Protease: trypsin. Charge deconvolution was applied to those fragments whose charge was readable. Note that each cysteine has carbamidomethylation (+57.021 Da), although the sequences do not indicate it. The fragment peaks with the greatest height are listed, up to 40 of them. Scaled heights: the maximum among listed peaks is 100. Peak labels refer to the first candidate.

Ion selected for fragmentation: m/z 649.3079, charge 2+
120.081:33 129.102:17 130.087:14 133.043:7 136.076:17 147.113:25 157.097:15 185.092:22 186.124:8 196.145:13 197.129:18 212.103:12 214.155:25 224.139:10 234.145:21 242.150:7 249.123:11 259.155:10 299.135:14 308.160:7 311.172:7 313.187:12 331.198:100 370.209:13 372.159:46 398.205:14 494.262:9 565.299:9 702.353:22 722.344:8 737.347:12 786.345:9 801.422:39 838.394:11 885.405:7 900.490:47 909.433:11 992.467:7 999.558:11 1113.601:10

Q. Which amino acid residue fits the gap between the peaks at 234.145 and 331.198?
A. The residue mass of proline (P) is 97.053, which matches the gap of 97.053.

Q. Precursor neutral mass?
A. Result 1296.601 Da; calc: (m/z − 1.00728) × 2.

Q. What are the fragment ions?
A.
129.10,y1-H2O+
130.09,y1-NH3+
136.08,Imm-Y
147.11,y1+
157.10,int(PS-CO)
185.09,int(PS)
214.16,a2+
224.14,b2-H2O+
234.15,y2+
242.15,b2+
313.19,y3-H2O+
331.20,y3+
372.16,b3-NH3+
494.26,y4+
565.30,y5+
737.35,y7+
786.35,b8-H2O+
838.39,y8+
909.43,y9+
992.47,y10-CH4SO+

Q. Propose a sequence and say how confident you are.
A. QLM[Oxidation]ATGDAYPSK (near certain)

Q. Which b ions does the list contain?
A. b2.

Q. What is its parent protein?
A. Tripeptidyl-peptidase 2 (LOC118270623, A0A9R0DX03, Spodoptera frugiperda), residues 947 to 958; the same sequence is also encoded elsewhere (other genes: 1).

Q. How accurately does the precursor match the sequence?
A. The calculated m/z comes out at 649.3083, for an error of -0.6 ppm.

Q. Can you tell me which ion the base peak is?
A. Identity of m/z 331.198: y3+ - the last 3 residues (PSK), charge 1+.